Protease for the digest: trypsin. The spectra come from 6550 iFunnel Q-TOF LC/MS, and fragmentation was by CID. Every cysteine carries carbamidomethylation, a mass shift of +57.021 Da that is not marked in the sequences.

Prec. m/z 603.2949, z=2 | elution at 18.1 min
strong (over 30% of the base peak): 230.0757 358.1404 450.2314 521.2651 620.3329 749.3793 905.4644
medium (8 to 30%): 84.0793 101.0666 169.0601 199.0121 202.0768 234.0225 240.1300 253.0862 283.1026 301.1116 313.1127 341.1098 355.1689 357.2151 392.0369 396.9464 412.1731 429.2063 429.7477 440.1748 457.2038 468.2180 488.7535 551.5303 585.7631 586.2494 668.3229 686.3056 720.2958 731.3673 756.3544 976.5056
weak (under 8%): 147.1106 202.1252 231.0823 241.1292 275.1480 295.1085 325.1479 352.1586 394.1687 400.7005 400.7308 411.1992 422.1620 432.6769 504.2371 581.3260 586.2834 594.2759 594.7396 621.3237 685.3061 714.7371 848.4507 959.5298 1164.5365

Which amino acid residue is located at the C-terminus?
Arginine, written R.

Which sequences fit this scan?
DNAGVEVASSTR
Conf.: confident

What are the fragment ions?
  450.2314 y4
  521.2651 y5
  620.3329 y6
  749.3793 y7
  848.4507 y8
  905.4644 y9
  976.5056 y10
  488.7535 y10^2
  230.0757 b2
  301.1116 b3
  358.1404 b4
  457.2038 b5
  586.2494 b6
  685.3061 b7
  756.3544 b8
  504.2371 y5-17
  731.3673 y7-18
  283.1026 b3-18
  341.1098 b4-17
  440.1748 b5-17
  429.2063 a5
  594.2759 precursor-18^2

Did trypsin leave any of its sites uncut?
None.